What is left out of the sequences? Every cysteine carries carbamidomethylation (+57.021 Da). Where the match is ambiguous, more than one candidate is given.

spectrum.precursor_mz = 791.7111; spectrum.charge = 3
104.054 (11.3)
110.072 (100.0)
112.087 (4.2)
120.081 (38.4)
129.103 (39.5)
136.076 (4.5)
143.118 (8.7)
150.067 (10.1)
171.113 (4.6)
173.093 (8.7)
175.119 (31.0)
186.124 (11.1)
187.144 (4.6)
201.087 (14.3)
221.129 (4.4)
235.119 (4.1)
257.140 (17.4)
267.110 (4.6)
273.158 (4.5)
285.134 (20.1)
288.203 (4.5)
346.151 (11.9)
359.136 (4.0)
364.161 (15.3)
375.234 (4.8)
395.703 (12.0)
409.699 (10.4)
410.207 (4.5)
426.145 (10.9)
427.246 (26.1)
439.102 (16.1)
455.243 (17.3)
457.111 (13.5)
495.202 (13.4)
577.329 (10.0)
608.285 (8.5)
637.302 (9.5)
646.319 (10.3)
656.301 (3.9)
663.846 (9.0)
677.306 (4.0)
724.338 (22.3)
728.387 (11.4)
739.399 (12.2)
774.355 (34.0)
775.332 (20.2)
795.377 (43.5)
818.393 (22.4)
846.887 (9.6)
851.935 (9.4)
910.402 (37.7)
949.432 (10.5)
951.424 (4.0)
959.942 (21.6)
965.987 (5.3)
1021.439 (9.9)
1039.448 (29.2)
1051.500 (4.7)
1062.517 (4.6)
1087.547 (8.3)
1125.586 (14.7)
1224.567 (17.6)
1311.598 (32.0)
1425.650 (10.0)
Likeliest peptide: GLFHPEHMISGKEDASNNYAR
Confidence in the match: 90%
Alternative assignments: none close
Modifications: none
Calculated monoisotopic mass: 2372.0968 Da
Explained intensity: 67%
Bonds covered: 13 of 20
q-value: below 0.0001
Observed mass: 2372.111 Da
Residues whose order the peaks leave open: G1-L2, F3-H4, P5-E6, G11-K12, N17-A20
Peak annotations: y1 at 175.119 | y5 at 637.302 | y6 at 724.338 | y7 at 795.377 | y8 at 910.402 | y9 at 1039.448 | y11 at 1224.567 | y12 at 1311.598 | y12 2+ at 656.301 | y15 2+ at 846.887 | y17 2+ at 959.942 | b2 at 171.113 | b4 at 455.243 | b7 at 818.393 | b7 2+ at 409.699 | b8 at 949.432 | b9 at 1062.517 | y9-H2O at 1021.439 | y17-NH3 2+ at 951.424 | a2 at 143.118 | a4 at 427.246 | internal-GK at 186.124 | internal-HP at 235.119 | internal-FH-CO at 257.140 | internal-EH at 267.110 | internal-SGK at 273.158 | internal-FH at 285.134 | internal-HPE-H2O at 346.151 | internal-HPE at 364.161 | internal-PEHM at 495.202 | internal-PEHMI at 608.285 | imm. M at 104.054 | imm. H at 110.072 | imm. R-NH3 at 112.087 | imm. F at 120.081 | imm. Y at 136.076

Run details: Sample species: Neurospora crassa. Digestion enzyme: trypsin. What were the spectra measured on? Q Exactive.